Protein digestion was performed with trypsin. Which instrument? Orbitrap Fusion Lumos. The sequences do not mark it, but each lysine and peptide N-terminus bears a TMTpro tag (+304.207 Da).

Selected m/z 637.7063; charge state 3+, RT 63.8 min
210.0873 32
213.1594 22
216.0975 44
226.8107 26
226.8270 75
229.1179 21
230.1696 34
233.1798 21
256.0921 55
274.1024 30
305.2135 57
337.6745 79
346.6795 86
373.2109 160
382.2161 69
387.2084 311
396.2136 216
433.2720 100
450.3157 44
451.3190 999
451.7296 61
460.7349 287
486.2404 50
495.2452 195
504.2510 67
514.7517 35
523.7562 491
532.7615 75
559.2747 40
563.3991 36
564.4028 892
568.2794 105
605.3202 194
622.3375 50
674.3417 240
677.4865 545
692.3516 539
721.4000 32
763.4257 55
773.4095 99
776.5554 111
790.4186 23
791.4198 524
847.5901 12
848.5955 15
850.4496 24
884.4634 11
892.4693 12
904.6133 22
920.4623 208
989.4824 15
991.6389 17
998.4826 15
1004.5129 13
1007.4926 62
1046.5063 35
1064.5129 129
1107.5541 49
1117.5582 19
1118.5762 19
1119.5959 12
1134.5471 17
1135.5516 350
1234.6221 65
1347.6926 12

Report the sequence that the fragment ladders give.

The precursor ion at m/z 637.7063 carries charge 3+, so its neutral mass is 1910.097 Da.

y ions: C-terminus first, starting mass water plus a proton (19.018):
y1 451.3190: +432.3012 = K(+304.21)
y2 564.4028: +113.0838 = L/I
y3 677.4865: +113.0837 = L/I
y4 776.5554: +99.0689 = V
y5 847.5901: +71.0347 = A
y6 904.6133: +57.0232 = G
y7 991.6389: +87.0256 = S
Between the last y ion and the whole peptide (MH+): 919.47 = a gap of unknown composition

In the b series, reading runs from the N-terminus and begins at a proton (1.007):
b1 433.2720: +432.2647 = Q with the terminal +304.21
b3 605.3202: +172.0482 = perhaps D + G (order unknown)
b4 692.3516: +87.0314 = S
b5 791.4198: +99.0682 = V
b6 920.4623: +129.0425 = E
b7 1007.4926: +87.0303 = S
b8 1064.5129: +57.0203 = G
b9 1135.5516: +71.0387 = A
b10 1234.6221: +99.0705 = V
b11 1347.6926: +113.0705 = L/I
Taking water and the last b ion from MH+ leaves 545.40 = perhaps K(+304.21) + L/I (order unknown)

These singly charged ions give only part of the sequence: Q<gap 172.0482>SVESGAVLLK. L stands for leucine or isoleucine, which have the same mass.

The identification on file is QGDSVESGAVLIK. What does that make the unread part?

Gap 172.0482 -> GD (172.048)
The peptide's calculated mass is 1910.097 Da.

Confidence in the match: high
Labelled peaks:
m/z 451.3190: y1
m/z 564.4028: y2
m/z 677.4865: y3
m/z 776.5554: y4
m/z 847.5901: y5
m/z 904.6133: y6
m/z 991.6389: y7
m/z 433.2720: b1
m/z 605.3202: b3
m/z 692.3516: b4
m/z 791.4198: b5
m/z 920.4623: b6
m/z 1007.4926: b7
m/z 1064.5129: b8
m/z 1135.5516: b9
m/z 1234.6221: b10
m/z 1347.6926: b11
m/z 674.3417: b4-H2O
m/z 773.4095: b5-H2O
m/z 989.4824: b7-H2O
m/z 1046.5063: b8-H2O
m/z 763.4257: a5
m/z 892.4693: a6
m/z 1107.5541: a9
m/z 213.1594: int(VL)
m/z 216.0975: int(SGA)
m/z 229.1179: int(VE)
m/z 256.0921: int(ESG-H2O)
m/z 274.1024: int(ESG)
m/z 305.2135: tag ion